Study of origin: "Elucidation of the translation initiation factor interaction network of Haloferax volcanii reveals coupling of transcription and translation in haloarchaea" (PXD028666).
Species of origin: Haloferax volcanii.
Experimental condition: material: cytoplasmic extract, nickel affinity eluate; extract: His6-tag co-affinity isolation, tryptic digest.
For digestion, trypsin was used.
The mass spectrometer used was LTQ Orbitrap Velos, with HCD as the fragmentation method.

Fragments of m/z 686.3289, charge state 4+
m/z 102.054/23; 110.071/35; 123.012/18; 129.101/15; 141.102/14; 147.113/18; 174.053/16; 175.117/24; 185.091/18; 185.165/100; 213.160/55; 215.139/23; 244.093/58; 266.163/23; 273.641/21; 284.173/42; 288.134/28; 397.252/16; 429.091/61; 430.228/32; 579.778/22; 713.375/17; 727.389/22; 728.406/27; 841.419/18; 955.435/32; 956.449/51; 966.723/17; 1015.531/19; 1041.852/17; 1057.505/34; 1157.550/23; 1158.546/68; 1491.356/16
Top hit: APEEIEM(ox)TLDDLVLTTDQEGEIHK (0.90)
Molecular formula: C116H188N28O46S; Precursor error: -3.2 ppm; Explained intensity: 30%; Backbone bonds with an ion: 6 of 23; Observed mass: 2741.286 Da; Order taken from the database: A1-E4, I5-L14, D17-E21
Peak annotations:
m/z 102.054/23 E immonium; 110.071/35 H immonium; 123.012/18 none; 129.101/15 y1-H2O; 141.102/14 a2; 147.113/18 y1; 174.053/16 none; 175.117/24 none; 185.091/18 none; 185.165/100 none; 213.160/55 none; 215.139/23 none; 244.093/58 none; 266.163/23 y2-H2O; 273.641/21 none; 284.173/42 y2; 288.134/28 none; 397.252/16 y3; 429.091/61 none; 430.228/32 none; 579.778/22 none; 713.375/17 none; 727.389/22 none; 728.406/27 none; 841.419/18 none; 955.435/32 y8; 956.449/51 none; 966.723/17 none; 1015.531/19 none; 1041.852/17 none; 1057.505/34 none; 1157.550/23 y10; 1158.546/68 y20(2+); 1491.356/16 none